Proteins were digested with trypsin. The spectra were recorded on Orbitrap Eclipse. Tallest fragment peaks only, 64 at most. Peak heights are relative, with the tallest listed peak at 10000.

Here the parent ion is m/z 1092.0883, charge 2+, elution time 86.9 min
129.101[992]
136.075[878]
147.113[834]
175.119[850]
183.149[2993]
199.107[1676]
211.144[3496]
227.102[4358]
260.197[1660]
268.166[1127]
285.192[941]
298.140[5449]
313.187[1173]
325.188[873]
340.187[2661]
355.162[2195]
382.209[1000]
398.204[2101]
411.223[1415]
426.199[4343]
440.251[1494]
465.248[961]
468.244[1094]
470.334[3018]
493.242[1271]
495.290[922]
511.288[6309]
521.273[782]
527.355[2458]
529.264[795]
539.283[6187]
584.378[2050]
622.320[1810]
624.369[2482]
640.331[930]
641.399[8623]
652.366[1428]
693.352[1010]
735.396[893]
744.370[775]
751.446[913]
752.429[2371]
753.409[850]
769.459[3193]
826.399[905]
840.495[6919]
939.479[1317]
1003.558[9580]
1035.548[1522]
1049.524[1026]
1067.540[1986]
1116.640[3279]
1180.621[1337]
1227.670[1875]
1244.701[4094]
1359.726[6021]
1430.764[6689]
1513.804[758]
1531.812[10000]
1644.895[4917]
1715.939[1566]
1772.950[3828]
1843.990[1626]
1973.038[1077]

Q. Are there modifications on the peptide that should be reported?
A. No modification to report.

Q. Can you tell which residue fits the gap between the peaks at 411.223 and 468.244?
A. That is a gap of 57.021, so it matches glycine (G) (residue mass 57.021).

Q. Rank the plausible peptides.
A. LPEAGALTADQIYAQGGGPLLK, probability 0.99

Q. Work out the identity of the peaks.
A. 129.101 [y1-H2O], 136.075 [immonium Y], 147.113 [y1], 183.149 [a2], 199.107 [internal PE-CO], 211.144 [b2], 227.102 [internal PE], 260.197 [y2], 268.166 [internal GPL], 298.140 [internal PEA], 313.187 [internal AGAL], 325.188 [internal GGPL], 340.187 [b3], 355.162 [internal PEAG], 411.223 [b4], 426.199 [internal PEAGA], 440.251 [a5], 468.244 [b5], 470.334 [y4], 511.288 [a6], 521.273 [b6-H2O], 527.355 [y5], 539.283 [b6], 584.378 [y6], 624.369 [y7-NH3], 641.399 [y7], 652.366 [b7], 752.429 [y8-NH3], 753.409 [b8], 769.459 [y8], 840.495 [y9], 939.479 [b10], 1003.558 [y10], 1035.548 [y21++], 1049.524 [b11-H2O], 1067.540 [b11], 1116.640 [y11], 1180.621 [b12], 1227.670 [y12-NH3], 1244.701 [y12], 1359.726 [y13], 1430.764 [y14], 1513.804 [y15-H2O], 1531.812 [y15], 1644.895 [y16], 1715.939 [y17], 1772.950 [y18], 1843.990 [y19], 1973.038 [y20]

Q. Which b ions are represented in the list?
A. b2, b3, b4, b5, b6, b7, b8, b10, b11 and b12.